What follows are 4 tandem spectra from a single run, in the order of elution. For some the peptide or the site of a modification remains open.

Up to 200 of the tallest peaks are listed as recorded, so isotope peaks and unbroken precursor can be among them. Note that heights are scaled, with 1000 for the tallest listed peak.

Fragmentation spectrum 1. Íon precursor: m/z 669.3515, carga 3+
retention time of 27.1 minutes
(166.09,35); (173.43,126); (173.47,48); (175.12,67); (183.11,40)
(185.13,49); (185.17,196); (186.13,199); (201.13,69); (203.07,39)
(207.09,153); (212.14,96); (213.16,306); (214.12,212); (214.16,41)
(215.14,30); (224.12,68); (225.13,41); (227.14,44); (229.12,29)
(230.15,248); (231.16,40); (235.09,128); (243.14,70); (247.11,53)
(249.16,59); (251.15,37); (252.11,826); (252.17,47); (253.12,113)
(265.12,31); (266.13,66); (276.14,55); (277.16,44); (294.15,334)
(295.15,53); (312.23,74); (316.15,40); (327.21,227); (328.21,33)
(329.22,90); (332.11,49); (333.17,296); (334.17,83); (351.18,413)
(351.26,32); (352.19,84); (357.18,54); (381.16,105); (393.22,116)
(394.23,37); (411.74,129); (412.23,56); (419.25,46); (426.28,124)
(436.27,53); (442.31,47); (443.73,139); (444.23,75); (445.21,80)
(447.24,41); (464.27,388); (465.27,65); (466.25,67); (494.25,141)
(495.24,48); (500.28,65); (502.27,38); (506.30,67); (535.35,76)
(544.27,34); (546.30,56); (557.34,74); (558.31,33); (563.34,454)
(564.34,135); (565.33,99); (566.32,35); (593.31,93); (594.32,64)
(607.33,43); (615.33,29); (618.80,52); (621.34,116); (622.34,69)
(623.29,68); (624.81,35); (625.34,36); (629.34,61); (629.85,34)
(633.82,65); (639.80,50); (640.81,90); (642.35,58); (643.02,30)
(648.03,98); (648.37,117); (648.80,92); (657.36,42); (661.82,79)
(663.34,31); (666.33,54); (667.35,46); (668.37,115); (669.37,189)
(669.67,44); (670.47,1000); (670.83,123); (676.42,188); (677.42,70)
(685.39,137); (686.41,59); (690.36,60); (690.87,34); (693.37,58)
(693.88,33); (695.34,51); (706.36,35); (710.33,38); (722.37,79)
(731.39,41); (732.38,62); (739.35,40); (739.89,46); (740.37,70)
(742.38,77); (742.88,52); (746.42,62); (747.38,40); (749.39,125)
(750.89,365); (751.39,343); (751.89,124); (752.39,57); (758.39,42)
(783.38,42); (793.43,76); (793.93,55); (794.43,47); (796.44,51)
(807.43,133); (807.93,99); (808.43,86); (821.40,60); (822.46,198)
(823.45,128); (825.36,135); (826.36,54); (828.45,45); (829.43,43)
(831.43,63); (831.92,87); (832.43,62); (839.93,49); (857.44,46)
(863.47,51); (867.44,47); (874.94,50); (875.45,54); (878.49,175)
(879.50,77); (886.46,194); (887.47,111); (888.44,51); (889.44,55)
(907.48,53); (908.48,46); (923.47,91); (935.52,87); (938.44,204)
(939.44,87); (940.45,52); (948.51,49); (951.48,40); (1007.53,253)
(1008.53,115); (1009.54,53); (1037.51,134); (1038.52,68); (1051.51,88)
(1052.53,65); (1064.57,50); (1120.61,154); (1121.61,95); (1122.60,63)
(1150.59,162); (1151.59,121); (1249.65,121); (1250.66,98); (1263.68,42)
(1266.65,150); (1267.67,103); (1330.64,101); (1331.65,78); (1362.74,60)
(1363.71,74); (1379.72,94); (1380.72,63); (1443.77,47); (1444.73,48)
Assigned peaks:
m/z 252.11: b2+
m/z 563.34: b5+
m/z 351.18: b3+
m/z 464.27: b4+
m/z 750.89: b13++
m/z 751.39: b13++ 13C
m/z 294.15: y2+
m/z 213.16: int VL
m/z 333.17: b3-H2O+
m/z 1007.53: b9+
m/z 230.15: y2-CH4SO+
m/z 327.21: int NVL
m/z 214.12: int NV
m/z 186.13: int NV-CO
m/z 822.46: y7-CH4SO+
m/z 185.17: int VL-CO
m/z 886.46: y7+
m/z 676.42: b6+
m/z 878.49: b8+
m/z 1120.61: b10+
m/z 1266.65: y11-CH4SO+
m/z 494.25: int IHQD
m/z 443.73: y7++
m/z 685.39: y6-CH4SO+
m/z 564.34: b5+ 13C
m/z 807.43: b14++
m/z 411.74: y7-CH4SO++
m/z 235.09: b2-NH3+
m/z 749.39: y6+
m/z 426.28: int NVLV
m/z 751.89: b13++ 13C2
m/z 648.37: parent-CH4SO+++ 13C
m/z 621.34: y5+
m/z 393.22: y3+
m/z 1008.53: b9+ 13C
m/z 253.12: b2+ 13C
m/z 887.47: y7+ 13C
m/z 381.16: int HQD
m/z 1330.64: y11+
m/z 807.93: b14++ 13C
m/z 648.03: parent-CH4SO+++
m/z 1121.61: b10+ 13C
m/z 329.22: y3-CH4SO+
m/z 808.43: b14++ 13C2
m/z 352.19: b3+ 13C
m/z 722.37: y12++
m/z 1331.65: y11+ 13C
m/z 879.50: b8+ 13C
m/z 742.38: b13-NH3++
m/z 444.23: y7++ 13C
m/z 557.34: y5-CH4SO+
m/z 312.23: int VLV
m/z 677.42: b6+ 13C
m/z 243.14: int EI
m/z 201.13: int IS
m/z 224.12: a2+
m/z 506.30: y4+
m/z 266.13: int HQ
m/z 465.27: b4+ 13C
m/z 500.28: y8++
m/z 1122.60: b10+ 13C2
m/z 732.38: y6-NH3+
m/z 629.34: b11++
m/z 693.37: b12++
m/z 752.39: b13++ 13C3
m/z 412.23: y7-CH4SO++ 13C
m/z 546.30: b5-NH3+
m/z 276.14: y2-H2O+
m/z 357.18: int QDI
m/z 1009.54: b9+ 13C2
m/z 295.15: y2+ 13C
m/z 332.11: int SDE
m/z 495.24: int IHQD 13C
m/z 442.31: y4-CH4SO+
m/z 828.45: y14++
m/z 225.13: int EI-H2O
m/z 731.39: y6-H2O+
m/z 447.24: b4-NH3+
m/z 183.11: int IS-H2O
m/z 231.16: y2-CH4SO+ 13C
m/z 203.07: int SD
m/z 251.15: int IH
m/z 394.23: y3+ 13C
m/z 215.14: int EI-CO
m/z 229.12: int DI
Candidates, best first:
#1 HNVLVISDEIHQDIVM(+15.99)K: 99%
PTMs: oxidation on M16
From protein: cysteine-S-conjugate beta-lyase (hly, D5RAN2)
Protein positions: 197-213
Taxon: Fusobacterium nucleatum
Residues the ladder does not order: H1-N2, S7-D8, M16-K17

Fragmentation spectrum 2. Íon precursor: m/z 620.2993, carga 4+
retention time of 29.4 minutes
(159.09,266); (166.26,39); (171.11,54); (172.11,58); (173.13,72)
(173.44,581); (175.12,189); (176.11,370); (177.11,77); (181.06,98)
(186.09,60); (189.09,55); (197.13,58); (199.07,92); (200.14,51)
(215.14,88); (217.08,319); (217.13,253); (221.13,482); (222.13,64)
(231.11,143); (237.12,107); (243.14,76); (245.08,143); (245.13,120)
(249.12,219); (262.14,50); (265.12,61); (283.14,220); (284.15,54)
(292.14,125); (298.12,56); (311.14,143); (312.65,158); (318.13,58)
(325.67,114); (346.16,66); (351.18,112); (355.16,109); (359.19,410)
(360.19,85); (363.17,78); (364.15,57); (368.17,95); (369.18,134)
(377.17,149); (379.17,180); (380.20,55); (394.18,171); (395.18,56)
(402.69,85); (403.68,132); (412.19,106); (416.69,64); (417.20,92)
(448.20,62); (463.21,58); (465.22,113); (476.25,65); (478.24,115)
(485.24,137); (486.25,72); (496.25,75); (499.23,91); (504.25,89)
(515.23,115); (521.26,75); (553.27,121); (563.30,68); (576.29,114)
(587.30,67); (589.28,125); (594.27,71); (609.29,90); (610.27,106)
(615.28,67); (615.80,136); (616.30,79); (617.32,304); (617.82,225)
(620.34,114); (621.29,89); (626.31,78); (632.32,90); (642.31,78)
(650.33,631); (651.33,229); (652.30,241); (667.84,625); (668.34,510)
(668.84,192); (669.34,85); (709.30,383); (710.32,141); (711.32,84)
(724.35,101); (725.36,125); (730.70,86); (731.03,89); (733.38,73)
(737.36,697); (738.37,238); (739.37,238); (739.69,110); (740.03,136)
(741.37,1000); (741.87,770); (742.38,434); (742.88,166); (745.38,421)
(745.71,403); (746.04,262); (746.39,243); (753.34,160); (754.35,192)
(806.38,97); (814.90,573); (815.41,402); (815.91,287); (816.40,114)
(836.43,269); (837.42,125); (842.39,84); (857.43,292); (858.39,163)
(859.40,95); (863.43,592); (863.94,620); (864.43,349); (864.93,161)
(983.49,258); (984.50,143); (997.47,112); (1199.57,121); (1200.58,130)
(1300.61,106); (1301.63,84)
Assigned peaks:
m/z 741.37: y11++
m/z 741.87: y11++ 13C
m/z 667.84: y10++
m/z 863.94: y13++ 13C
m/z 863.43: y13++
m/z 814.90: y12++
m/z 668.34: y10++ 13C
m/z 742.38: y11++ 13C2
m/z 745.38: y18+++
m/z 745.71: y18+++ 13C
m/z 815.41: y12++ 13C
m/z 217.08: a2+
m/z 617.32: y9++
m/z 857.43: y6+
m/z 815.91: y12++ 13C2
m/z 746.04: y18+++ 13C2
m/z 617.82: y9++ 13C
m/z 668.84: y10++ 13C2
m/z 175.12: y1+
m/z 742.88: y11++ 13C3
m/z 753.34: b7+
m/z 377.17: b7++
m/z 245.08: b2+
m/z 615.80: parent-H2O++++
m/z 515.23: b5+
m/z 816.40: y12++ 13C3
m/z 997.47: b9+
m/z 806.38: y12-NH3++
m/z 368.17: b7-H2O++
m/z 499.23: b9++
m/z 632.32: y4+
m/z 669.34: y10++ 13C3
m/z 615.28: y4-NH3+
m/z 416.69: b8-H2O++
m/z 318.13: b6-NH3++
Candidates, best first:
#1 DEGGRHTPFFTGYRPQFYFR: 99%
PTMs: none
From protein: Elongation factor Tu (tuf, Q8R603)
Protein positions: 315-334
Taxon: Fusobacterium nucleatum
Residues the ladder does not order: D1-E2, G3-R5, H6-T7, G12-R14, P15-Q16, F17-F19

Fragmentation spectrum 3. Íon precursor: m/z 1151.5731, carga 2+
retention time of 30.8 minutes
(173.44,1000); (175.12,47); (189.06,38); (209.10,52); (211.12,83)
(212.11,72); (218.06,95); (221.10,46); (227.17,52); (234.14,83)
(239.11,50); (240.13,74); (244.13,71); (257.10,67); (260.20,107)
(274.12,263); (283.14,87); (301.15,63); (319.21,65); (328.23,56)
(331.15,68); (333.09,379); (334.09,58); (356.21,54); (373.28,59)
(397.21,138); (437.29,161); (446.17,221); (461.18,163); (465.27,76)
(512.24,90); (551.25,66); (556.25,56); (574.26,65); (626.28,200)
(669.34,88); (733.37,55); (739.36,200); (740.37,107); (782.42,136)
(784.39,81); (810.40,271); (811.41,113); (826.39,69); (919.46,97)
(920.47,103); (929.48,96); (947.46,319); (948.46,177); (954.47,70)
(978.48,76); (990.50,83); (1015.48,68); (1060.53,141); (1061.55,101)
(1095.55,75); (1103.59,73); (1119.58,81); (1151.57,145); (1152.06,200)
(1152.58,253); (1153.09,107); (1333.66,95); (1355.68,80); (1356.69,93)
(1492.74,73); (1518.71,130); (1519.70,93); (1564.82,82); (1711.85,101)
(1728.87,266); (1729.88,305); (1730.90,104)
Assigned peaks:
m/z 333.09: int C(+57.02)GD
m/z 947.46: y8+
m/z 1729.88: y15+ 13C
m/z 810.40: y7+
m/z 1728.87: y15+
m/z 274.12: b2+
m/z 446.17: b4+
m/z 626.28: y5+
m/z 1152.06: parent++ 13C
m/z 739.36: y6+
m/z 948.46: y8+ 13C
m/z 461.18: int C(+57.02)GDK
m/z 1151.57: parent++
m/z 1060.53: y9+
m/z 397.21: y3+
m/z 1518.71: y13+
m/z 811.41: y7+ 13C
m/z 740.37: y6+ 13C
m/z 1730.90: y15+ 13C2
m/z 920.47: y16-NH3++
m/z 1711.85: y15-NH3+
m/z 218.06: int C(+57.02)G
m/z 1356.69: b12+ 13C
m/z 512.24: y4+
m/z 669.34: b12-H2O++
m/z 234.14: y2+
m/z 784.39: b7+
m/z 1355.68: b12+
m/z 1492.74: b13+
m/z 244.13: int DK
m/z 331.15: b3+
m/z 1015.48: b9+
m/z 574.26: b5+
m/z 301.15: int GDK
m/z 334.09: int C(+57.02)GD 13C
m/z 556.25: b5-H2O+
Candidates, best first:
#1 IC(+57.02)GDKPLAC(+57.02)NILHALNDYSK: 50%
#2 IC(+57.02)GDKPLAC(+57.02)NILHAINDYSK: 50%
The I/L forms fit the peaks equally well.

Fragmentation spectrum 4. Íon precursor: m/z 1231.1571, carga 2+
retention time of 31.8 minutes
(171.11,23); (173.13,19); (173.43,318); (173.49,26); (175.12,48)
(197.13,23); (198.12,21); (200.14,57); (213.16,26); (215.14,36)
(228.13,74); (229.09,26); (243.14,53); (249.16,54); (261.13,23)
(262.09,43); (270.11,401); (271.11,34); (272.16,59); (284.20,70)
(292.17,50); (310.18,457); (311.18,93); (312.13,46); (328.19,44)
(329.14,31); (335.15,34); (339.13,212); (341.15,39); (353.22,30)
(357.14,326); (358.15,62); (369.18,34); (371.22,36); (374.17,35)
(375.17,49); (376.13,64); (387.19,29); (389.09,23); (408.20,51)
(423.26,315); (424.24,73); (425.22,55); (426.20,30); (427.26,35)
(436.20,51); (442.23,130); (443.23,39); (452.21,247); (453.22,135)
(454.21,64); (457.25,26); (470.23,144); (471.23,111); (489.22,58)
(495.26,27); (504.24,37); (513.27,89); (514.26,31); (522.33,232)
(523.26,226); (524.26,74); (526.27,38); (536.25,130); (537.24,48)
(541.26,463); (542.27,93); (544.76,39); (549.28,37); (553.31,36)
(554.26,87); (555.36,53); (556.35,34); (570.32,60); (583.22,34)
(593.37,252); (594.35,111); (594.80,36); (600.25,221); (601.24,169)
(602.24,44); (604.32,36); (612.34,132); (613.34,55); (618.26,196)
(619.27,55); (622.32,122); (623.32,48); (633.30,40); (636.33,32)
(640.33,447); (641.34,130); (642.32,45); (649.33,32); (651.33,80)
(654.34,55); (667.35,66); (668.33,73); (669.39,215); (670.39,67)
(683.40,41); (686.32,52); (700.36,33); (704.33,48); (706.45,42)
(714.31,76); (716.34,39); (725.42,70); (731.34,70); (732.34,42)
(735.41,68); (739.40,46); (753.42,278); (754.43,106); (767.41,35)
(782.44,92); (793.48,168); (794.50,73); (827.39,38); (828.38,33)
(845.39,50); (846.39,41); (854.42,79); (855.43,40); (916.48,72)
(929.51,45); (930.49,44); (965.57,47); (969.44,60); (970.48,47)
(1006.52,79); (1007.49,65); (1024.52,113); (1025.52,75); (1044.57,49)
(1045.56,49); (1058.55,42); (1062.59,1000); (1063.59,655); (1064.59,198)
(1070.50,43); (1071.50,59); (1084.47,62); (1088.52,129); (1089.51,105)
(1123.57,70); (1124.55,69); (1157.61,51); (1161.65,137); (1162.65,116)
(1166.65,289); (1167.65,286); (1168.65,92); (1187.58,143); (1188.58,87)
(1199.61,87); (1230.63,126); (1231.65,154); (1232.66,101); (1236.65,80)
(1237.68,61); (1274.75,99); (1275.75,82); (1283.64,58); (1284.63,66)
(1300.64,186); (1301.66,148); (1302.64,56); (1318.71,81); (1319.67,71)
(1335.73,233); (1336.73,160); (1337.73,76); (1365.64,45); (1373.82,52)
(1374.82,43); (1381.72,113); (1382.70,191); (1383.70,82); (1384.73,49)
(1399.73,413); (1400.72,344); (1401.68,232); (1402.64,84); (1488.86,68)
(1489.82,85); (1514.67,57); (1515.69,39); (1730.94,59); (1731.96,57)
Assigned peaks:
m/z 1062.59: y10+
m/z 1063.59: y10+ 13C
m/z 541.26: int PGDSIA
m/z 310.18: y2+
m/z 1399.73: b12+
m/z 270.11: int PGD
m/z 357.14: int PGDS
m/z 423.26: y3+
m/z 1166.65: y21++
m/z 593.37: y5+
m/z 1335.73: b12-CH4SO+
m/z 522.33: y4+
m/z 600.25: b5-H2O+
m/z 1064.59: y10+ 13C2
m/z 618.26: b5+
m/z 1382.70: b12-NH3+
m/z 1300.64: b11+
m/z 601.24: b5-NH3+
m/z 793.48: y7+
m/z 1336.73: b12-CH4SO+ 13C
m/z 470.23: int PGDSI
m/z 1187.58: b10+
m/z 1161.65: y11+
m/z 1088.52: b9+
m/z 1162.65: y11+ 13C
m/z 1024.52: b9-CH4SO+
m/z 1381.72: b12-H2O+
m/z 1089.51: b9+ 13C
m/z 1274.75: y12+
m/z 311.18: y2+ 13C
m/z 542.27: int PGDSIA 13C
m/z 1188.58: b10+ 13C
m/z 554.26: b5-CH4SO+
m/z 1275.75: y12+ 13C
m/z 1383.70: b12-NH3+ 13C
m/z 714.31: b6-NH3+
m/z 1337.73: b12-CH4SO+ 13C2
m/z 1025.52: b9-CH4SO+ 13C
m/z 284.20: int IAV
m/z 1123.57: b10-CH4SO+
m/z 731.34: b6+
m/z 1488.86: y14+
m/z 376.13: int NNM(+15.99)
m/z 272.16: int SIA
m/z 1071.50: b9-NH3+
m/z 1730.94: y16+
m/z 489.22: int LNNM(+15.99)
m/z 1283.64: b11-NH3+
m/z 1731.96: y16+ 13C
m/z 619.27: b5+ 13C
m/z 243.14: b2+
m/z 1373.82: y13+
m/z 1157.61: y21-H2O++
m/z 845.39: b7+
m/z 292.17: y2-H2O+
m/z 1044.57: y10-H2O+
m/z 1045.56: y10-NH3+
m/z 642.32: b11-NH3++
m/z 328.19: int DVL
m/z 1374.82: y13+ 13C
m/z 1070.50: b9-H2O+
m/z 706.45: y6+
m/z 732.34: b6+ 13C
m/z 846.39: b7+ 13C
m/z 215.14: a2+
m/z 427.26: int DVLV
m/z 271.11: int PGD 13C
m/z 369.18: int VPGD
m/z 700.36: b12++
m/z 387.19: int DSIA
m/z 457.25: int NKDV
Candidates, best first:
#1 ELNNM(+15.99)INKDVLVPGDSIAVLYK: 99%
PTMs: oxidation on M5
From protein: DNA polymerase III, beta subunit (dnaN, D5RAM5)
Protein positions: 178-199
Taxon: Fusobacterium nucleatum
Residues the ladder does not order: N3-M5, P13-D15, Y21-K22

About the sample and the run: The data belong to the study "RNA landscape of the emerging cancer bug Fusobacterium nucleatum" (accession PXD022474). The sample was obtained from Fusobacterium nucleatum subsp. nucleatum ATCC 23726. The study maps the RNA landscape of Fusobacterium nucleatum and tests the regulatory sRNA FoxI by proteomics. Total protein or outer membrane fractions were analysed from bacteria carrying an empty vector, a FoxI overexpression plasmid, or a plasmid expressing the mutant FoxI-3C, with a gel region of interest analysed. The sample: strain: ATCC 23726. The proteins had been digested by trypsin. Recorded with HCD fragmentation (instrument: Orbitrap Fusion).